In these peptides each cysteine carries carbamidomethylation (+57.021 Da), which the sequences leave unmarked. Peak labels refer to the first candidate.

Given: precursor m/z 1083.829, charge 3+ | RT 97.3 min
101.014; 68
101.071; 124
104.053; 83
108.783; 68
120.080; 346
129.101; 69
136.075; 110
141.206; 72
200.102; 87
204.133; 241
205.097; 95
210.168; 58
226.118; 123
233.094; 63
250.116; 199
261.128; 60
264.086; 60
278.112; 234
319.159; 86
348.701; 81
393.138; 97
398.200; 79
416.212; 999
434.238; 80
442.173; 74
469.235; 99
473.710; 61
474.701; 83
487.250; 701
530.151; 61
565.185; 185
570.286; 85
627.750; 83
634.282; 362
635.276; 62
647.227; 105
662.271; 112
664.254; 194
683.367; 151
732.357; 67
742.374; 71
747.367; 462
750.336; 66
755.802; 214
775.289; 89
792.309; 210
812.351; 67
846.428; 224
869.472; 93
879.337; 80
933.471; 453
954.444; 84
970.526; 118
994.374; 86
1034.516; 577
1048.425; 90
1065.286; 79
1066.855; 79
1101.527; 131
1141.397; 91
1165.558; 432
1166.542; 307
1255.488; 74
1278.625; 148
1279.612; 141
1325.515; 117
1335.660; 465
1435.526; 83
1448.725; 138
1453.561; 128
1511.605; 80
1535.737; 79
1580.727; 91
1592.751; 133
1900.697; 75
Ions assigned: 204.13 is y2+ | 319.16 is y3+ | 416.21 is y4+ | 487.25 is y5+ | 634.28 is y6+ | 747.37 is y7+ | 846.43 is y8+ | 933.47 is y9+ | 1034.52 is y10+ | 1165.56 is y11+ | 1278.63 is y12+ | 1335.66 is y13+ | 1448.73 is y14+ | 278.11 is b2+ | 393.14 is b3+ | 565.19 is b5+ | 664.25 is b6+ | 792.31 is b7+ | 879.34 is b8+ | 994.37 is b9+ | 1141.40 is b10+ | 1325.52 is b12+ | 1453.56 is b13+ | 129.10 is y1-H2O+ | 398.20 is y4-H2O+ | 469.24 is y5-H2O+ | 570.29 is y6-CH4SO+ | 683.37 is y7-CH4SO+ | 869.47 is y9-CH4SO+ | 647.23 is b6-NH3+ | 775.29 is b7-NH3+ | 250.12 is a2+ | 200.10 is int(AQ) | 205.10 is int(GF) | 233.09 is int(MT) | 101.07 is imm Q | 104.05 is imm M | 120.08 is imm F | 136.08 is imm Y
Interpretation: NYDGDVQSDM(ox)LAQGFGSLGLMTSVLM(ox)APDGK
Reliability: very high
PTMs: oxidation on M10 and oxidation on M26 | Elemental formula: C137H217N35O50S3 | Calculated monoisotopic mass: 3248.4676 Da | Intensity explained: 72% | Bonds covered: 23 of 30 | Observed mass: 3248.465 Da

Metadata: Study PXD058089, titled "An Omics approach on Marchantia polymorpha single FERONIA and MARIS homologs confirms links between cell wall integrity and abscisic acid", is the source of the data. Source species: Marchantia polymorpha. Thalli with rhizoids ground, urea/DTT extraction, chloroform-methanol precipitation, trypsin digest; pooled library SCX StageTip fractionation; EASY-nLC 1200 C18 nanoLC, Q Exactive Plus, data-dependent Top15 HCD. Recorded for this sample: run type: fraction series; material: thallus with rhizoids; pooled conditions: Tak-1, Tak-2, Mpfer-1, Mpmri-1; extract: strong cation exchange fractionation; fraction: SCX fraction 6. Protein cleavage by trypsin. MS instrument: Q Exactive Plus | fragmentation: HCD.